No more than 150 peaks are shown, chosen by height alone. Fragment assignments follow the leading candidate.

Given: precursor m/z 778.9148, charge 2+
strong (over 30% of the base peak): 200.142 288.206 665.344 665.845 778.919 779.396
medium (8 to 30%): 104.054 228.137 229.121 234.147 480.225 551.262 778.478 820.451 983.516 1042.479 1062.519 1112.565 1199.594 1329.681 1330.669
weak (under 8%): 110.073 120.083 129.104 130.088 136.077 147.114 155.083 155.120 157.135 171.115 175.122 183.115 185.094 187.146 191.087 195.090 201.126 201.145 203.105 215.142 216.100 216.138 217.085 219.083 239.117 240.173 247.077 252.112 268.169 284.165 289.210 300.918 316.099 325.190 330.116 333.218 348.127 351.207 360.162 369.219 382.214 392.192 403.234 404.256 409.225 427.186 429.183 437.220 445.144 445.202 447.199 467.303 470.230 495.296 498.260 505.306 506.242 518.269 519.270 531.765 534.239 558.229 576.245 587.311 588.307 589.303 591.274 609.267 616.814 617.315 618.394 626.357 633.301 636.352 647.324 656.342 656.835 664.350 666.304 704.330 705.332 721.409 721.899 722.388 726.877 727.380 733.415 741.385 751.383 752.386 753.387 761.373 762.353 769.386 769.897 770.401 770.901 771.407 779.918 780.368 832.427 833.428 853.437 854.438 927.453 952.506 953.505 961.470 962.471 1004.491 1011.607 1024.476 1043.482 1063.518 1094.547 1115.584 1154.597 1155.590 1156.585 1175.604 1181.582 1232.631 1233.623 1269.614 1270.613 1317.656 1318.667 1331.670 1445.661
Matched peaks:
y1	175.122
y2	288.206
y3	403.234
y5	589.303
y6	704.330
y7	832.427
y8	961.470
y9	1062.519
y9++	531.765
y10	1175.604
y10++	588.307
y11	1232.631
y11++	616.814
y12	1329.681
y12++	665.344
b2	228.137
b3	325.190
b4	382.214
b5	495.296
b12	1269.614
y12-H2O++	656.342
y12-NH3++	656.835
a2	200.142
a5	467.303
p-H2O++	769.897
p-NH3++	770.401
internal-PG	155.083
internal-GI	171.115
internal-IT-CO	187.146
internal-DI-CO	201.126
internal-IT	215.142
internal-DI	229.121
internal-LPG	268.169
internal-PGIT	369.219
internal-PGITE	498.260
internal-PGITEK	626.357
a2 isotope	201.145
y2 isotope	289.210
y11++ isotope	617.315
y12++ isotope	665.845
y6 isotope	705.332
p-NH3++ isotope	770.901
p-NH3++ 2nd isotope	771.407
y7 isotope	833.428
y8 isotope	962.471
y9 isotope	1063.518
y11 isotope	1233.623
b12 isotope	1270.613
Plausible peptides: {"NLPGITEKDADDIR": "99%"}
Mods: none
Formula: C65H109N19O25
Share of listed intensity explained: 45%
From protein: Pyruvate kinase (pyk, A0AB35G0F5)
Protein positions: 167-180
Measured neutral mass: 1555.815 Da
Termini: one end was not made by the enzyme
Residues whose order the peaks leave open: N1-L2, A10-D11

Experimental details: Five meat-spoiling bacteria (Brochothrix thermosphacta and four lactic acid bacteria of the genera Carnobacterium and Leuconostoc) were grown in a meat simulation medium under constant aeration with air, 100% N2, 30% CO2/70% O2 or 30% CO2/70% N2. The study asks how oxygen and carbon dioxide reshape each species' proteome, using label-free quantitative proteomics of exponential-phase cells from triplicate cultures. Conditions of this sample: material: bacterial cells; medium: meat simulation medium; time: exponential growth phase. The peptides come from proteins digested with trypsin. Fragment spectra were generated by HCD and measured on Q Exactive HF-X.